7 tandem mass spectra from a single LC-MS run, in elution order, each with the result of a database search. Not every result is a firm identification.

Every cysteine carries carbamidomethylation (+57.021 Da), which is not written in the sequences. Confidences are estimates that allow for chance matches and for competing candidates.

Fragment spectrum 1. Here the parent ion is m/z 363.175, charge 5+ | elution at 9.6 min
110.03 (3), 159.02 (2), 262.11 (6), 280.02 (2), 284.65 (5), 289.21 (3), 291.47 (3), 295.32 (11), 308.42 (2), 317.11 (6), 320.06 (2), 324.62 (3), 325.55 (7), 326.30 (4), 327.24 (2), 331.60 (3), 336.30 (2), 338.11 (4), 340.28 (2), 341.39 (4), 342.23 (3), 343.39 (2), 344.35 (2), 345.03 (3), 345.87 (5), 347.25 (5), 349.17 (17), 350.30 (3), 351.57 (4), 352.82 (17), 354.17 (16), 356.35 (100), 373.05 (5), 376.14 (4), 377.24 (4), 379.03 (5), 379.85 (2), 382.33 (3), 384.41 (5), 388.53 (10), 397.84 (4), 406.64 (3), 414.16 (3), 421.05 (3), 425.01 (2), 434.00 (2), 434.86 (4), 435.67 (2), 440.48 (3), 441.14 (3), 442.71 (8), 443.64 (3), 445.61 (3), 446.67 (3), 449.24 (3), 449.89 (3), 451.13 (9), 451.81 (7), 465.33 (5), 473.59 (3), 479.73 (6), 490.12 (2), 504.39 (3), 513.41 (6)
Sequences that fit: unidentified

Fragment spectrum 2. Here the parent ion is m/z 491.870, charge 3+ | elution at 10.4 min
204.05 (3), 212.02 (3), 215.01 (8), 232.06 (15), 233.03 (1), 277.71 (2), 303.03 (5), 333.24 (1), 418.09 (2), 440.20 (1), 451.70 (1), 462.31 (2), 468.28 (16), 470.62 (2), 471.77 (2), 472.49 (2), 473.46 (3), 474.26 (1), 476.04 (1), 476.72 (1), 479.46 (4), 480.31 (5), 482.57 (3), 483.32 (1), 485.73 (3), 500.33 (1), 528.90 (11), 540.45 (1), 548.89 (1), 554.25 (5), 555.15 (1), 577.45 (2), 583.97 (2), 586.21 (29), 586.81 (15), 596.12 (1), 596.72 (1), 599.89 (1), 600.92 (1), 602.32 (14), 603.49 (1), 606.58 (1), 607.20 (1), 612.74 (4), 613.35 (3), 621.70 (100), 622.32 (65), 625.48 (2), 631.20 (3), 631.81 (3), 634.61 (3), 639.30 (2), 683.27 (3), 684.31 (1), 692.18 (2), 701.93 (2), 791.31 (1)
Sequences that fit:
1. (ac)-MENGFTMCQTGR (prob. 70%)
Annotation:
204.05 (3) "n/a", 212.02 (3) "n/a", 215.01 (8) "n/a", 232.06 (15) "y2", 233.03 (1) "n/a", 277.71 (2) "n/a", 303.03 (5) "n/a", 333.24 (1) "n/a", 418.09 (2) "n/a", 440.20 (1) "n/a", 451.70 (1) "n/a", 462.31 (2) "n/a", 468.28 (16) "n/a", 470.62 (2) "n/a", 471.77 (2) "n/a", 472.49 (2) "n/a", 473.46 (3) "n/a", 474.26 (1) "n/a", 476.04 (1) "n/a", 476.72 (1) "n/a", 479.46 (4) "n/a", 480.31 (5) "n/a", 482.57 (3) "n/a", 483.32 (1) "n/a", 485.73 (3) "n/a", 500.33 (1) "n/a", 528.90 (11) "n/a", 540.45 (1) "n/a", 548.89 (1) "n/a", 554.25 (5) "n/a", 555.15 (1) "n/a", 577.45 (2) "n/a", 583.97 (2) "n/a", 586.21 (29) "y10 2+", 586.81 (15) "n/a", 596.12 (1) "n/a", 596.72 (1) "n/a", 599.89 (1) "n/a", 600.92 (1) "n/a", 602.32 (14) "n/a", 603.49 (1) "n/a", 606.58 (1) "n/a", 607.20 (1) "n/a", 612.74 (4) "n/a", 613.35 (3) "n/a", 621.70 (100) "b10 2+ or y5", 622.32 (65) "n/a", 625.48 (2) "n/a", 631.20 (3) "n/a", 631.81 (3) "n/a", 634.61 (3) "n/a", 639.30 (2) "n/a", 683.27 (3) "n/a", 684.31 (1) "n/a", 692.18 (2) "n/a", 701.93 (2) "n/a", 791.31 (1) "n/a"

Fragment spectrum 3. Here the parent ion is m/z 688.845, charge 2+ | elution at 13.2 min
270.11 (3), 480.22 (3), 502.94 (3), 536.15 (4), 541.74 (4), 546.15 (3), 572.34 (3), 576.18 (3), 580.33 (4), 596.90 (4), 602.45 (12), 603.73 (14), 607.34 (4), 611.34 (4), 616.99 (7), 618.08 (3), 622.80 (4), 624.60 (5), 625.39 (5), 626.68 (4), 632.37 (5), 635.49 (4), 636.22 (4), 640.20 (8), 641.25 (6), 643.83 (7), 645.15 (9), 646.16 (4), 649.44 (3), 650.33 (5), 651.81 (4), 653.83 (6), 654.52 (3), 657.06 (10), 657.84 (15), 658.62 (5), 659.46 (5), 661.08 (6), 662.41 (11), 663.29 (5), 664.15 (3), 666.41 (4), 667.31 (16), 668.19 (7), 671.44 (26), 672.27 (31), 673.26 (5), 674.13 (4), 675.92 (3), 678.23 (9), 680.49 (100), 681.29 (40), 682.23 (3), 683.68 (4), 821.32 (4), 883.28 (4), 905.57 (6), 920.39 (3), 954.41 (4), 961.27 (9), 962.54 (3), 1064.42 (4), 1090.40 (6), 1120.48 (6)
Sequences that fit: no reliable match

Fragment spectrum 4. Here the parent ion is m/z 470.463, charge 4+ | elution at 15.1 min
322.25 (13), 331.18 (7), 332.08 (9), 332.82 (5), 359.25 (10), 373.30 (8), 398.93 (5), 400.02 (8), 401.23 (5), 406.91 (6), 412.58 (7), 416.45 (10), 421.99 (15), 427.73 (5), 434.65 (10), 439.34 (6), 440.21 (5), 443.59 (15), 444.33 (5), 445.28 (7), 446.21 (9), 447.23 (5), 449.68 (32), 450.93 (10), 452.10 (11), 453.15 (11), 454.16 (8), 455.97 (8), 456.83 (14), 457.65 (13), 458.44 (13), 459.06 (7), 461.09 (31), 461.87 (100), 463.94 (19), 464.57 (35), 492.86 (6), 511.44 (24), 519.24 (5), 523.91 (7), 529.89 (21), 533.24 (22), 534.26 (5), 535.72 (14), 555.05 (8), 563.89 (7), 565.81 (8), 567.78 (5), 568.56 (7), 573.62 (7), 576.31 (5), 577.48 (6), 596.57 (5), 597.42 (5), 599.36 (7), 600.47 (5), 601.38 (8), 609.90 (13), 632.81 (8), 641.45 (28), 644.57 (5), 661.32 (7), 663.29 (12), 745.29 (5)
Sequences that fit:
1. CNECGKAFNHQSSLAR (prob. 95%)
Annotation:
322.25 (13) "n/a", 331.18 (7) "n/a", 332.08 (9) "n/a", 332.82 (5) "n/a", 359.25 (10) "y3", 373.30 (8) "n/a", 398.93 (5) "n/a", 400.02 (8) "n/a", 401.23 (5) "n/a", 406.91 (6) "n/a", 412.58 (7) "n/a", 416.45 (10) "n/a", 421.99 (15) "n/a", 427.73 (5) "n/a", 434.65 (10) "n/a", 439.34 (6) "n/a", 440.21 (5) "n/a", 443.59 (15) "n/a", 444.33 (5) "n/a", 445.28 (7) "n/a", 446.21 (9) "y4", 447.23 (5) "n/a", 449.68 (32) "b11 3+", 450.93 (10) "n/a", 452.10 (11) "n/a", 453.15 (11) "n/a", 454.16 (8) "n/a", 455.97 (8) "n/a", 456.83 (14) "y8 2+", 457.65 (13) "n/a", 458.44 (13) "n/a", 459.06 (7) "n/a", 461.09 (31) "n/a", 461.87 (100) "n/a", 463.94 (19) "n/a", 464.57 (35) "n/a", 492.86 (6) "n/a", 511.44 (24) "n/a", 519.24 (5) "n/a", 523.91 (7) "n/a", 529.89 (21) "n/a", 533.24 (22) "y5", 534.26 (5) "y5 isotope", 535.72 (14) "n/a", 555.05 (8) "n/a", 563.89 (7) "n/a", 565.81 (8) "y10 2+", 567.78 (5) "n/a", 568.56 (7) "n/a", 573.62 (7) "n/a", 576.31 (5) "n/a", 577.48 (6) "n/a", 596.57 (5) "n/a", 597.42 (5) "n/a", 599.36 (7) "n/a", 600.47 (5) "n/a", 601.38 (8) "n/a", 609.90 (13) "b10 2+", 632.81 (8) "n/a", 641.45 (28) "n/a", 644.57 (5) "n/a", 661.32 (7) "y6", 663.29 (12) "n/a", 745.29 (5) "n/a"

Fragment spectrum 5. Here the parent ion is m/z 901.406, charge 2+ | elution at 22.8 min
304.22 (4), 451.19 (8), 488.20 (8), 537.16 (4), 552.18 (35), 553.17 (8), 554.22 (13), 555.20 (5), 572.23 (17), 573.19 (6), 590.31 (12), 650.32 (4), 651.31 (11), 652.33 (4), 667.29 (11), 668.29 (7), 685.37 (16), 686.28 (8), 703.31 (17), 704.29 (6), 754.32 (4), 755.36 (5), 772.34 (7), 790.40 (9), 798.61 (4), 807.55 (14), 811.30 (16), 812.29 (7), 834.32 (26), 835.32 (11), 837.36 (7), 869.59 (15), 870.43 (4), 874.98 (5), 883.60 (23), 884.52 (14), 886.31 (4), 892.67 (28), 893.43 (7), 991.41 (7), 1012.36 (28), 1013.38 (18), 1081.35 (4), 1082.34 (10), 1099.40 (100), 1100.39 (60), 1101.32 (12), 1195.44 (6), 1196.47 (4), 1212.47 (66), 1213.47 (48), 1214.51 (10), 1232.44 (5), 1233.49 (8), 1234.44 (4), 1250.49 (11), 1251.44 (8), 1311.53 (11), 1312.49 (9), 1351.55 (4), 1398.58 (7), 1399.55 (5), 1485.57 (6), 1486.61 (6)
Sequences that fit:
1. TSQSSVISNSCVTM(ox)ER (prob. 99%)
Annotation:
304.22 (4) "y2", 451.19 (8) "y3", 488.20 (8) "n/a", 537.16 (4) "n/a", 552.18 (35) "y4", 553.17 (8) "y4 isotope", 554.22 (13) "n/a", 555.20 (5) "n/a", 572.23 (17) "b6-H2O", 573.19 (6) "n/a", 590.31 (12) "b6", 650.32 (4) "n/a", 651.31 (11) "y5", 652.33 (4) "y5 isotope", 667.29 (11) "n/a", 668.29 (7) "n/a", 685.37 (16) "b7-H2O", 686.28 (8) "n/a", 703.31 (17) "b7", 704.29 (6) "b7 isotope", 754.32 (4) "n/a", 755.36 (5) "n/a", 772.34 (7) "b8-H2O", 790.40 (9) "b8", 798.61 (4) "n/a", 807.55 (14) "y14 2+", 811.30 (16) "y6", 812.29 (7) "y6 isotope", 834.32 (26) "n/a", 835.32 (11) "n/a", 837.36 (7) "n/a", 869.59 (15) "n/a", 870.43 (4) "n/a", 874.98 (5) "n/a", 883.60 (23) "n/a", 884.52 (14) "n/a", 886.31 (4) "b9-H2O", 892.67 (28) "precursor-H2O 2+", 893.43 (7) "n/a", 991.41 (7) "b10", 1012.36 (28) "y8", 1013.38 (18) "y8 isotope", 1081.35 (4) "y9-H2O", 1082.34 (10) "y9-NH3", 1099.40 (100) "y9", 1100.39 (60) "y9 isotope", 1101.32 (12) "n/a", 1195.44 (6) "y10-NH3", 1196.47 (4) "y10-NH3 isotope", 1212.47 (66) "y10", 1213.47 (48) "y10 isotope", 1214.51 (10) "n/a", 1232.44 (5) "b12-H2O", 1233.49 (8) "b12-NH3", 1234.44 (4) "b12-NH3 isotope", 1250.49 (11) "b12", 1251.44 (8) "b12 isotope", 1311.53 (11) "y11", 1312.49 (9) "y11 isotope", 1351.55 (4) "b13", 1398.58 (7) "y12", 1399.55 (5) "y12 isotope", 1485.57 (6) "y13", 1486.61 (6) "y13 isotope"

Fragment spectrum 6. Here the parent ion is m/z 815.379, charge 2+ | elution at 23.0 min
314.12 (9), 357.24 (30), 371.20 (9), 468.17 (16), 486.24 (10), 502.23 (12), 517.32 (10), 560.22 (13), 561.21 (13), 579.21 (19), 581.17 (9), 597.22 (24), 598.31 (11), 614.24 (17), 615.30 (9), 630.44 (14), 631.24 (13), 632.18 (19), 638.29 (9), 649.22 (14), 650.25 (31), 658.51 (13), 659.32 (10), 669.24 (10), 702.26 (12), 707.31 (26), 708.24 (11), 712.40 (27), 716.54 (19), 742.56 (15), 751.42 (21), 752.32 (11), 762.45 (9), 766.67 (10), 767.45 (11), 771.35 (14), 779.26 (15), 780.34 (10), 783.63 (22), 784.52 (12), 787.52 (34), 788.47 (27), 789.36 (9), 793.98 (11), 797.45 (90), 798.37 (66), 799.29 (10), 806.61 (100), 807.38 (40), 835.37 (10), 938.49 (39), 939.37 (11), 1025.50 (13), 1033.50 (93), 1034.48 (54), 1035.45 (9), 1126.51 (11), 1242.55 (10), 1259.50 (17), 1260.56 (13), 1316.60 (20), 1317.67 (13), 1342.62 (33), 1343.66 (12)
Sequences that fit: no confident match

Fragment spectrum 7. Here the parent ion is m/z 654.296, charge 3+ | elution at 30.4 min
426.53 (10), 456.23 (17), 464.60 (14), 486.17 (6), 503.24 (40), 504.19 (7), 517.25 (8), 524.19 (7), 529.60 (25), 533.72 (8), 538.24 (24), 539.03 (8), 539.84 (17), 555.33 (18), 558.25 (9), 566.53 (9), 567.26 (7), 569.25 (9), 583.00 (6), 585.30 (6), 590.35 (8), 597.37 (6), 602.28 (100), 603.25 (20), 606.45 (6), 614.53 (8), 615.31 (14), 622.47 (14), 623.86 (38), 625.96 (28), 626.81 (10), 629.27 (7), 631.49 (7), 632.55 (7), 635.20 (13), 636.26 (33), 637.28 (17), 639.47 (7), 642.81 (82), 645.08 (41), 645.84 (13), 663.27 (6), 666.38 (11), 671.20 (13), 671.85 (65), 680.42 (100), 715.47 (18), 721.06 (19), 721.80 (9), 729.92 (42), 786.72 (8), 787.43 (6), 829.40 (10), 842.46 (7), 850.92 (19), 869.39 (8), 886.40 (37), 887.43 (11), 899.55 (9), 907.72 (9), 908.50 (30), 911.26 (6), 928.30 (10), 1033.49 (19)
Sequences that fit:
1. QCHEQNMFGNIVNQNK (prob. 99%)
Annotation:
426.53 (10) "n/a", 456.23 (17) "n/a", 464.60 (14) "b7 2+", 486.17 (6) "y4-NH3", 503.24 (40) "y4", 504.19 (7) "y4 isotope", 517.25 (8) "y9 2+", 524.19 (7) "n/a", 529.60 (25) "n/a", 533.72 (8) "n/a", 538.24 (24) "b8 2+ or b4-NH3", 539.03 (8) "n/a", 539.84 (17) "n/a", 555.33 (18) "n/a", 558.25 (9) "n/a", 566.53 (9) "n/a", 567.26 (7) "n/a", 569.25 (9) "n/a", 583.00 (6) "y10 2+", 585.30 (6) "y5-NH3", 590.35 (8) "n/a", 597.37 (6) "n/a", 602.28 (100) "y5", 603.25 (20) "y5 isotope", 606.45 (6) "n/a", 614.53 (8) "n/a", 615.31 (14) "n/a", 622.47 (14) "n/a", 623.86 (38) "b10 2+", 625.96 (28) "n/a", 626.81 (10) "n/a", 629.27 (7) "n/a", 631.49 (7) "n/a", 632.55 (7) "n/a", 635.20 (13) "n/a", 636.26 (33) "n/a", 637.28 (17) "n/a", 639.47 (7) "n/a", 642.81 (82) "n/a", 645.08 (41) "n/a", 645.84 (13) "n/a", 663.27 (6) "n/a", 666.38 (11) "n/a", 671.20 (13) "b11-H2O 2+", 671.85 (65) "n/a", 680.42 (100) "b11 2+", 715.47 (18) "y6", 721.06 (19) "n/a", 721.80 (9) "n/a", 729.92 (42) "b12 2+", 786.72 (8) "b13 2+", 787.43 (6) "n/a", 829.40 (10) "y7", 842.46 (7) "n/a", 850.92 (19) "b14 2+", 869.39 (8) "y8-NH3", 886.40 (37) "y8", 887.43 (11) "y8 isotope", 899.55 (9) "n/a", 907.72 (9) "n/a", 908.50 (30) "n/a", 911.26 (6) "b7-NH3", 928.30 (10) "b7", 1033.49 (19) "y9"

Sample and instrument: Synthetic tryptic peptides representing human proteins were made in pools of about 1,000 peptides and measured by LC-MS/MS. Runs differ by peptide pool and by fragmentation method (HCD, CID, ETD, EThCD), to build a spectral library for deep-learning spectrum prediction. Conditions of this sample: run type: standard; material: synthetic tryptic peptide pool. Spectra from Orbitrap Fusion ETD, fragmentation method CID. Low-resolution MS/MS; allow 0.5 m/z on fragment masses. Origin: chemical peptide synthesis.